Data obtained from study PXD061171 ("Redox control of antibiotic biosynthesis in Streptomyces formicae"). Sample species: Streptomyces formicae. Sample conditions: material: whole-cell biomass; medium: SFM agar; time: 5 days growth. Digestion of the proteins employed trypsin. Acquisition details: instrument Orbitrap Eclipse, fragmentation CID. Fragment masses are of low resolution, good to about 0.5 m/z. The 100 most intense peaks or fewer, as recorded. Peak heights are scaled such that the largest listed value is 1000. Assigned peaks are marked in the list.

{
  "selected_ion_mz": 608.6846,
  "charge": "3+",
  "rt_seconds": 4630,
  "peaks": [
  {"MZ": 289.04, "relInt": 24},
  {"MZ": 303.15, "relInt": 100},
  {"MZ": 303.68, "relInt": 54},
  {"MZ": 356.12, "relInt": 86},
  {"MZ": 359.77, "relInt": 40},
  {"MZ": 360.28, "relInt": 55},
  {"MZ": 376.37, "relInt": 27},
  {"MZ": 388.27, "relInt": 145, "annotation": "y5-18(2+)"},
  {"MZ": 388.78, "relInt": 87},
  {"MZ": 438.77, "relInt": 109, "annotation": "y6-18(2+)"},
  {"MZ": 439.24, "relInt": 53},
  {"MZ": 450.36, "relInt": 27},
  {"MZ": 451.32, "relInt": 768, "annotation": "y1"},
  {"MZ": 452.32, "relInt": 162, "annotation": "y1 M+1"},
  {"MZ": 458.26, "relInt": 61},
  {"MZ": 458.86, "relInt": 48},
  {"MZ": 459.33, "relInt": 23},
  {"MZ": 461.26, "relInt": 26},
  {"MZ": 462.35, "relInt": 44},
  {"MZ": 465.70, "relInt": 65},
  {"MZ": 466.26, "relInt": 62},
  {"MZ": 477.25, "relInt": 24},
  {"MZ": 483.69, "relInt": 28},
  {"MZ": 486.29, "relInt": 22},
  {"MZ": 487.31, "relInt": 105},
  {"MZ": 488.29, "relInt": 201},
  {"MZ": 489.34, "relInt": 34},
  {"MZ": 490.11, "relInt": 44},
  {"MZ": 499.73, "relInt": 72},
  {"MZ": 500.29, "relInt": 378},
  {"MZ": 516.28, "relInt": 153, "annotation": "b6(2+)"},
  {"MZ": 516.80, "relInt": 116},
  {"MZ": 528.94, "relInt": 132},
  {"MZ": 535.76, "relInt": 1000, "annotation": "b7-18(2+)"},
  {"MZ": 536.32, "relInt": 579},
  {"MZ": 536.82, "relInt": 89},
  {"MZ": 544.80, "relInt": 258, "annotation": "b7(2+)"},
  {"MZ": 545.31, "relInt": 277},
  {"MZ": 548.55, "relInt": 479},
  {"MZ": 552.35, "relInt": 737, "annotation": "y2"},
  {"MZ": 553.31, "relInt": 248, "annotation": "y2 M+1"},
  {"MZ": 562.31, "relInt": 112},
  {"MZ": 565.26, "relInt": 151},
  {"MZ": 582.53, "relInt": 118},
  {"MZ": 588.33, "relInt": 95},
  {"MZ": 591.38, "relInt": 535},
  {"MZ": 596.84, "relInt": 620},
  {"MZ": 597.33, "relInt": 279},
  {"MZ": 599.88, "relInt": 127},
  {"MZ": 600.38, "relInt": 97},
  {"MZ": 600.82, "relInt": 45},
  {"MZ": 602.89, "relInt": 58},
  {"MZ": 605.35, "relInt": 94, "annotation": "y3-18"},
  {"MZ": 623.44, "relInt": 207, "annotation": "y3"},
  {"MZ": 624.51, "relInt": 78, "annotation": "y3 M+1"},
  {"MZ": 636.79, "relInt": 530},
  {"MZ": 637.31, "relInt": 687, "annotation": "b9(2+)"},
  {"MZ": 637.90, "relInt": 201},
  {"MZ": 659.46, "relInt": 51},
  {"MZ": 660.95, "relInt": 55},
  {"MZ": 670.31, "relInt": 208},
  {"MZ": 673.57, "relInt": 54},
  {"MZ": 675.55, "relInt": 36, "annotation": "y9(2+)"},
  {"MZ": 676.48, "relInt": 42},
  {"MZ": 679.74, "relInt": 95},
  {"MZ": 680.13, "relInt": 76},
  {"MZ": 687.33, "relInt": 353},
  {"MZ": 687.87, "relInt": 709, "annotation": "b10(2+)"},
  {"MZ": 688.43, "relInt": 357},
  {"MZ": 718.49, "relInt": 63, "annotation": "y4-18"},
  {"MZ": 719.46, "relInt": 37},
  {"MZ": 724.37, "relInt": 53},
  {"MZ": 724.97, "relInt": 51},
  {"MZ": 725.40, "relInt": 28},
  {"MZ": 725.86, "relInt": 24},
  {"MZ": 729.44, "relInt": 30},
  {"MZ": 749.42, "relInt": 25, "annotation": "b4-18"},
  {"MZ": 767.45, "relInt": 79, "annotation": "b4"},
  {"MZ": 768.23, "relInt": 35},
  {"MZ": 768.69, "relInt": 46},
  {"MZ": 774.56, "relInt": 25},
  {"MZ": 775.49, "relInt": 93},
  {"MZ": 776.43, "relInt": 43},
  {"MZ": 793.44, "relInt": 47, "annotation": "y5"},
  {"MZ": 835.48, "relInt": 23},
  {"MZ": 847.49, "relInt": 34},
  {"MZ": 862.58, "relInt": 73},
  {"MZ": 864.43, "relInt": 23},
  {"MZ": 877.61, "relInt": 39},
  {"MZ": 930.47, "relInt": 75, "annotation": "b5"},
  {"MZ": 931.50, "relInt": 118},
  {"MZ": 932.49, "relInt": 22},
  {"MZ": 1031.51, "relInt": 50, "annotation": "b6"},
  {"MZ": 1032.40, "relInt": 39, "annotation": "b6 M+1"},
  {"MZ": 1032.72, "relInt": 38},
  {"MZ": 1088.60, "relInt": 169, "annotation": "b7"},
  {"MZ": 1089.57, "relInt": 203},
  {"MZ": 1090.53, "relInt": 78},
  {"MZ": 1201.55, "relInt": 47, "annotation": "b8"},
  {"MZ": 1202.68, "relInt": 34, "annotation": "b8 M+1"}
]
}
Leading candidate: [TMTpro]-GIEYYTGLATK[TMTpro], very high
Mods: a TMTpro tag on the N-terminus and a TMTpro tag on K11
Elemental formula: C72[13C]14H136N14[15N]4O24
Precursor error: -0.3 ppm
Protein: Sugar ABC transporter, sugar-binding protein (KY5_1999c, A0A291Q6B2)
Location: 238-248